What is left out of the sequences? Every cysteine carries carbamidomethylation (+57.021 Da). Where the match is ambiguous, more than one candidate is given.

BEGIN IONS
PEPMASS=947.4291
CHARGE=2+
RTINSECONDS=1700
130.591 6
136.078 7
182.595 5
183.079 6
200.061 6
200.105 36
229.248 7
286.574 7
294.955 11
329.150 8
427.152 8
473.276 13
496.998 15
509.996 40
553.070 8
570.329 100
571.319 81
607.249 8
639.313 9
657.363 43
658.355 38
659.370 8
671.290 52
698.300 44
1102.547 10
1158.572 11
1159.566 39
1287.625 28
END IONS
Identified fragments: 473.276 (y4), 570.329 (y5), 657.363 (y6), 1158.572 (y11), 1287.625 (y12), 200.105 (b2), 329.150 (b3), 183.079 (b2-NH3), 427.152 (b4-NH3), 136.078 (imm Y)
Call: AQEN(deam)YEGSEEVSPPQTK (0.90)
Theoretical neutral mass: 1892.8276 Da
Organism: Homo sapiens
Observed mass: 1892.844 Da
Stretches of unproven order: A1-Q2, N4-Y5, G7-V11, P14-K17

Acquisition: Taxonomy: Homo sapiens. Enzymatic digestion was performed using trypsin. These are HCD spectra.